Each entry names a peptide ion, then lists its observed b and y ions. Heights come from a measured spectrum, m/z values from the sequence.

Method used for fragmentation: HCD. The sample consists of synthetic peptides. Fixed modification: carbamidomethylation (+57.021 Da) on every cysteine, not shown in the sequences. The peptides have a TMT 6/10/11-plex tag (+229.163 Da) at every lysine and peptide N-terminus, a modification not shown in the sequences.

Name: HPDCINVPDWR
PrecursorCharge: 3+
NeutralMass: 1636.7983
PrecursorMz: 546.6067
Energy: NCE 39
moz: [175.119, 184.118, 287.143, 290.158, 361.198, 367.229, 370.173, 426.715, 476.225, 483.737, 573.278, 579.309, 672.346, 739.339, 786.389, 852.424, 899.473, 966.466]
RelativeIntensity: [21.00, 1.00, 5.00, 30.00, 100.00, 52.98, 37.01, 3.00, 4.00, 6.00, 20.00, 18.99, 4.00, 11.00, 9.00, 2.00, 1.00, 3.00]
ann: ["y1", "b1++", "y4++", "b3++", "y2", "b1", "b4++", "b5++", "y3", "b6++", "y4", "b3", "y5", "b4", "y6", "b5", "y7", "b6"]

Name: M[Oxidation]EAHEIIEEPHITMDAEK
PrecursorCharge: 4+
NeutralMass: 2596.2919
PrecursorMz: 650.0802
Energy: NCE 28
moz: [357.676, 376.276, 422.197, 478.739, 505.318, 506.248, 521.255, 535.281, 558.950, 576.355, 592.633, 599.802, 635.837, 664.324, 674.655, 691.382, 698.024, 698.334, 712.850, 764.879, 781.380, 821.421, 822.423, 877.963, 923.471, 942.485, 1036.555]
RelativeIntensity: [42.85, 100.00, 71.44, 42.85, 42.85, 14.28, 100.00, 28.56, 28.56, 42.85, 28.56, 14.28, 71.44, 57.13, 42.85, 57.13, 14.28, 42.85, 14.28, 14.28, 28.56, 42.85, 42.85, 28.56, 57.13, 14.28, 14.28]
ann: ["b4++", "y1", "b5++", "b6++", "y2", "b2", "b11+++", "b7++", "b12+++", "y3", "b13+++", "b8++", "y9++", "b9++", "b15+++", "y4", "y16+++", "b16+++", "b10++", "y11++", "b11++", "y12++", "y5", "y13++", "y6", "y14++", "y7"]

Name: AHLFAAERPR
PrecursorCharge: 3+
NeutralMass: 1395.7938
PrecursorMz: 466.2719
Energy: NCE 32
moz: [175.119, 214.640, 219.637, 272.172, 276.179, 301.207, 314.680, 349.713, 385.232, 420.750, 423.733, 428.273, 438.266, 480.275, 548.804, 551.350, 557.315, 563.322, 628.353, 698.419, 699.390, 769.456, 846.458, 959.542, 969.536]
RelativeIntensity: [37.99, 26.00, 20.00, 16.00, 30.00, 13.00, 3.00, 26.00, 18.99, 3.00, 13.00, 6.00, 100.00, 15.00, 12.00, 39.99, 8.00, 9.00, 16.00, 4.00, 25.00, 4.00, 18.99, 3.00, 8.00]
ann: ["y1", "y3++", "b2++", "y2", "b3++", "b1", "y5++", "b4++", "b5++", "b6++", "y7++", "y3", "b2", "y8++", "y9++", "b3", "y4", "b8++", "y5", "b4", "y6", "b5", "y7", "y8", "b7"]